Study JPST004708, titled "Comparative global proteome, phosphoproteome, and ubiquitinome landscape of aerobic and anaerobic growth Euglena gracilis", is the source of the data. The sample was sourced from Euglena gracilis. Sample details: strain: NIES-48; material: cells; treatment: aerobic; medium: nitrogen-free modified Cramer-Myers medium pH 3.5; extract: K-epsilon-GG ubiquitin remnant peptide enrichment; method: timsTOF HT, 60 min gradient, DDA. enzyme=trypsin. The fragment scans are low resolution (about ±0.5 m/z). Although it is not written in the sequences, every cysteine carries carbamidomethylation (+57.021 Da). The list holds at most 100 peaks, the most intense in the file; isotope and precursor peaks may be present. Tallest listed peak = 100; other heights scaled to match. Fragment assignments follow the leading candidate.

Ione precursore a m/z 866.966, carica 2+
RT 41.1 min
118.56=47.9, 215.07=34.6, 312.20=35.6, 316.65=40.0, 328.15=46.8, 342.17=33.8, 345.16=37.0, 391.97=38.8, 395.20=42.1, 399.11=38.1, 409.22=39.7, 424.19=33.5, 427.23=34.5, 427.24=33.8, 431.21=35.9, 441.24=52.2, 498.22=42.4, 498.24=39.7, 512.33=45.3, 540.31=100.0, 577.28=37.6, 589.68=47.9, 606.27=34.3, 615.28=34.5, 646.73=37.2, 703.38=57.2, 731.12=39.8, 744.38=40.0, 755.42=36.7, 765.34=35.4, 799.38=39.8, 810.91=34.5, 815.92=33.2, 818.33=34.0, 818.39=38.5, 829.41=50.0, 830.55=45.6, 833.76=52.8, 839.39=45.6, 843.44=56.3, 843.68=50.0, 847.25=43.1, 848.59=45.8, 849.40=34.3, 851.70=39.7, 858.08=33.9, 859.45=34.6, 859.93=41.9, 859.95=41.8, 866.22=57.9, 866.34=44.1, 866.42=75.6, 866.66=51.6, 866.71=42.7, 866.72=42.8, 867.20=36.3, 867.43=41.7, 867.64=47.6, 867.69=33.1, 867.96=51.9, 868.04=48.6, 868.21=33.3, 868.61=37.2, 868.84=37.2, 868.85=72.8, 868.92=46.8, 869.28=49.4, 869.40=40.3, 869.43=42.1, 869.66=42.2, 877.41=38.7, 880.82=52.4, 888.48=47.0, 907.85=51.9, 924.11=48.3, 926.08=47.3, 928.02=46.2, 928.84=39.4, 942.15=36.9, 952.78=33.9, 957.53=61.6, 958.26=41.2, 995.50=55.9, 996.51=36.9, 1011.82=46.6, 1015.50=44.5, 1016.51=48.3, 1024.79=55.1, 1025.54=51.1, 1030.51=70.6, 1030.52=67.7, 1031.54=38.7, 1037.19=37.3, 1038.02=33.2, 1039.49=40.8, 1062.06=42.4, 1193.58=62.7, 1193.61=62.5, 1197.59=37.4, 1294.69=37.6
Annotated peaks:
- 342.17: b3
- 441.24: b4
- 540.31: b5
- 703.38: b6
- 744.38: y6
- 858.08: precursor-H2O(2+)
- 888.48: b8
- 1030.51: y9
- 1193.58: y10
Interpretation: ILDVVYNATNNELVR
Certainty: very likely, 90%
Modifications: none
Chemical formula: C76H125N21O25
Source protein: 40S ribosomal protein S8 (A0A7L5NU62)
Protein positions: 80-94
Order taken from the database: I1-D3, N7-A8, N10-R15